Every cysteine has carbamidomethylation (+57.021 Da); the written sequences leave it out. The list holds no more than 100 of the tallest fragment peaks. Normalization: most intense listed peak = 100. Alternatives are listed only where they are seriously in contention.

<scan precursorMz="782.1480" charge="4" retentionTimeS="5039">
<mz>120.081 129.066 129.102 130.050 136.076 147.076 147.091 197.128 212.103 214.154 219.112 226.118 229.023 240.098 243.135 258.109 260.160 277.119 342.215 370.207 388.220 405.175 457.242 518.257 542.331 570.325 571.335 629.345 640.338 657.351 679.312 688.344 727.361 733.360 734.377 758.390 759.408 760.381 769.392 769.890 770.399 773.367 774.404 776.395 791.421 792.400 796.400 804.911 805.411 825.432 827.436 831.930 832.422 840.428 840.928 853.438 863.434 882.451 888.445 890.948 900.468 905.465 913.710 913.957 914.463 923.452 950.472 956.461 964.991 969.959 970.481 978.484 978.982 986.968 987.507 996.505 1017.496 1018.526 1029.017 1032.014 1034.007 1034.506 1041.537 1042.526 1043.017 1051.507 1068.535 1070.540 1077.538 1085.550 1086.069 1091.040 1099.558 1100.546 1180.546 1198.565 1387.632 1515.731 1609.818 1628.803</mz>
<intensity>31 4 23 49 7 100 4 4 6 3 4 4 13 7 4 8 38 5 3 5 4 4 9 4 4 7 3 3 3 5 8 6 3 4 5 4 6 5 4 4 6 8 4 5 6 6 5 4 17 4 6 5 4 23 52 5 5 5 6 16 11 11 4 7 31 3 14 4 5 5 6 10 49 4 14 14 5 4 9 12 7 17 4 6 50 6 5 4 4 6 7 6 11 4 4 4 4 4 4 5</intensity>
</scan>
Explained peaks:
| m/z | ion |
|---|---|
| 679.312 | y6 |
| 792.400 | y7 |
| 863.434 | y8 |
| 950.472 | y9 |
| 129.102 | b2 2+ |
| 214.154 | b4 2+ |
| 542.331 | b5 |
| 825.432 | b16 2+ |
| 890.948 | b17 2+ |
| 996.505 | b19 2+ |
| 1032.014 | b20 2+ |
| 688.344 | b20 3+ |
| 759.408 | b15-NH3 2+ |
| 987.507 | b19-H2O 2+ |
| 1042.526 | precursor 3+ |
Proposed peptide: KKVADALTN[+0.9840]AVAHVDDMPNALSALSDLHAH
Posterior probability: 80%
Other contenders: none close
Measured neutral mass: 3124.563 Da

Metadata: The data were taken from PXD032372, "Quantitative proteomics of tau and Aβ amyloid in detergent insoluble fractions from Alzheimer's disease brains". Species of origin: Homo sapiens. The sample: material: frontal cortex; clinical group: Alzheimer's disease. The enzyme used for digestion was Lys-N. How were the spectra acquired? On Orbitrap Eclipse, using HCD.